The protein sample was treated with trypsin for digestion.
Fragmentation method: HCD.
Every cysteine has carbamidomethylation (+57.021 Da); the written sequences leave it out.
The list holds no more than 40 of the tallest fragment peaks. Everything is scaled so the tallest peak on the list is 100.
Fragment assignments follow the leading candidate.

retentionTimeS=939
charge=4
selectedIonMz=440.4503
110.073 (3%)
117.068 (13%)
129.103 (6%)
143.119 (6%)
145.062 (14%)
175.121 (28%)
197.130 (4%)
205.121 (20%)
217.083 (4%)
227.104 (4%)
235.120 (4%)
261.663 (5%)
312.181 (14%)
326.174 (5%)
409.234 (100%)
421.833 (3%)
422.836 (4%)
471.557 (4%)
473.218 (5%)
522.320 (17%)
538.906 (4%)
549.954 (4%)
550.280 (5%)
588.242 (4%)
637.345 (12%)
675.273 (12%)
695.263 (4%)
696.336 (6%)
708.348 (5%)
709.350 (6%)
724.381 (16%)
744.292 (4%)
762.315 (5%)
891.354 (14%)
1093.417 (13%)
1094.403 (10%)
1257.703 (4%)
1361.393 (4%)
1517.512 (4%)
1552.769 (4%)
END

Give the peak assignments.
mz,ion
110.073,immonium H
117.068,a2+
145.062,b2+
175.121,y1+
205.121,y3++
217.083,SE internal
235.120,PH internal
261.663,y4++
312.181,y2+
326.174,DLP internal
409.234,y3+
471.557,y13+++
522.320,y4+
637.345,y5+
724.381,y6+

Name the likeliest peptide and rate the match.
GSSDGRGSDSESDLPHR
Reliability: 99%